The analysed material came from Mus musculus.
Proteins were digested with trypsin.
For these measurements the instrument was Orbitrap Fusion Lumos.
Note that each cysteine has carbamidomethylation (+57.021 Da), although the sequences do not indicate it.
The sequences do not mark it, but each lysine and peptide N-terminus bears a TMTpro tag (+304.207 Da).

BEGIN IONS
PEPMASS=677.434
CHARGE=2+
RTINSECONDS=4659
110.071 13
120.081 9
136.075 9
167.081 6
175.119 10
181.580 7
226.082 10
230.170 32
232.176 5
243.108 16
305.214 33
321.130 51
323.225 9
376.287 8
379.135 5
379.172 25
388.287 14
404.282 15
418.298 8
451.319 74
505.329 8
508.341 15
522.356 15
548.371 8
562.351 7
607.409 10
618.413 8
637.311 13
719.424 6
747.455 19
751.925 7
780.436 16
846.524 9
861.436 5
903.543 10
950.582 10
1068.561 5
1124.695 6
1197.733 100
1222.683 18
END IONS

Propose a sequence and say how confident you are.
VTLEVGK
Confidence in the match: 99%
Other contenders: none close

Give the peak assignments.
305.214 tag ion, 376.287 a1, 404.282 b1, 451.319 y1, 505.329 b2, 508.341 y2, 607.409 y3, 618.413 b3, 719.424 y4-NH3, 747.455 b4, 846.524 b5, 903.543 b6, 950.582 y6

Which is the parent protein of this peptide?
Endothelial differentiation-related factor 1 (Edf1, Q9JMG1), residues 73 to 79.

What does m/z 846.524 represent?
The peak at m/z 846.524 belongs to b5, i.e. the first 5 residues (VTLEV), charge 1+.

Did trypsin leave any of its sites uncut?
No site was missed.